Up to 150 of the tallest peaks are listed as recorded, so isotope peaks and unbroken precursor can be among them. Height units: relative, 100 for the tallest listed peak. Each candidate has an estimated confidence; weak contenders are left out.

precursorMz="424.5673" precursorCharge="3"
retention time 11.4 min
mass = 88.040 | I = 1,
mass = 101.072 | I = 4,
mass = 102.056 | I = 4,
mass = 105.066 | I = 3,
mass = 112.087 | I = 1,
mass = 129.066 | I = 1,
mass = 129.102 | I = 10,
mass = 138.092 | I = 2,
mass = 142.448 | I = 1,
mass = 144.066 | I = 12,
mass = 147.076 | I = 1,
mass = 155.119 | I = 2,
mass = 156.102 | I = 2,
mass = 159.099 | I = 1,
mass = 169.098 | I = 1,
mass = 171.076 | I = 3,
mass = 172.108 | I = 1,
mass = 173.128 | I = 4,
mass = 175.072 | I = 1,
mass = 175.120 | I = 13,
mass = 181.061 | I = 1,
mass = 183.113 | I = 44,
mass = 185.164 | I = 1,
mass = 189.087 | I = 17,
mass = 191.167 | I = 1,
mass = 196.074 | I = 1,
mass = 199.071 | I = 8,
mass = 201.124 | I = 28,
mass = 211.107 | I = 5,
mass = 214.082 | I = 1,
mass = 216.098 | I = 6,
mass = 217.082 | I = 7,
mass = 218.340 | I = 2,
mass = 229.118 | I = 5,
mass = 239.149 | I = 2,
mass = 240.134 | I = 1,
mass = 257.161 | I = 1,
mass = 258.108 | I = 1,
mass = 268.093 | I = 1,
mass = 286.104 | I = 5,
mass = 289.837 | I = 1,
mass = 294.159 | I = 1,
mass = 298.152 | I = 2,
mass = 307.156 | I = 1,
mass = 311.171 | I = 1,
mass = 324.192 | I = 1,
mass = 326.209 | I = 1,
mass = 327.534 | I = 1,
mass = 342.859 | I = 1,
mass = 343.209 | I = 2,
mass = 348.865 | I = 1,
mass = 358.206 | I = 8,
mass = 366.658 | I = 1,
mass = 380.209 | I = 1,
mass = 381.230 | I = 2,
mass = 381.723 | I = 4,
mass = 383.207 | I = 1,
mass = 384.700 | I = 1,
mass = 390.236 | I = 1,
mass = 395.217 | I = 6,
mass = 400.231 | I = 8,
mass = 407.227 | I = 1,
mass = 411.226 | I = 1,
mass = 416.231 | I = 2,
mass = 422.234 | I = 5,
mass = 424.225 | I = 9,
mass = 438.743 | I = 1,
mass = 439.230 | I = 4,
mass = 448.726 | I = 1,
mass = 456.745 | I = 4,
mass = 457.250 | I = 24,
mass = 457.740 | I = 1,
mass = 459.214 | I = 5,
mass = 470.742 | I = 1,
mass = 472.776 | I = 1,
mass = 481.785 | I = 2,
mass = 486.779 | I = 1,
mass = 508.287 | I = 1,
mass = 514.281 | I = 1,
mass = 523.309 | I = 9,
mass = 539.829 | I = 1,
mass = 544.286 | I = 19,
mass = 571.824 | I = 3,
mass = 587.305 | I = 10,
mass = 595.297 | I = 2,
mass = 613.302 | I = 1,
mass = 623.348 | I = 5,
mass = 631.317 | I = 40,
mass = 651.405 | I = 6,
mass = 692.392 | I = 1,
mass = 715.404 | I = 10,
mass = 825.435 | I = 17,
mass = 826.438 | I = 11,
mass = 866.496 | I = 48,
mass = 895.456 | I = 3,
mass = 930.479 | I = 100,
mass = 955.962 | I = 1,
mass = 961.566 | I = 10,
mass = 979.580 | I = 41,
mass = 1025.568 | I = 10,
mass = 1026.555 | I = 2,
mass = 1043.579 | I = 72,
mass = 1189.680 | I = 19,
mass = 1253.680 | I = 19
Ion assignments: y1 +R (175.120), y3 +M[Oxidation]H (459.214), y4 +K (587.305), y4^2 (294.159), y5 +K (715.404), y5^2 (358.206), y6^2 +Q (422.234), y8 +LS (1043.579), y9^2 +V (571.824), b2 +EV (229.118), y3-64 (395.217), y4-64 (523.309), y5-64 (651.405), y5-64^2 (326.209), y6-64^2 (390.236), y7-64 (866.496), y7-18^2 (456.745), y8-64 (979.580), y8-18 (1025.568), y8-17 (1026.555), y9-64^2 (539.829), b2-18 (211.107), b3-18 (324.192), b4-18 (411.226), a1 (102.056), a2 (201.124), immonium Q (101.072), immonium R-17 (112.087)
Leading candidate: EVLSQKKM[Oxidation]HR
Match confidence: 99%
PTMs: oxidation on M8
Calculated mass: 1270.6816 Da
Mass error: -1.2 ppm
Share of listed intensity explained: 40%
Taxon: Homo sapiens
Measured neutral mass: 1270.680 Da
Order not shown by the fragments: L3-S4, M8-H9

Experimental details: Species sampled: Homo sapiens. Experimental condition: extract: MHC class I immunoprecipitated peptides. No protease was added before measurement. Source instrument: orbitrap.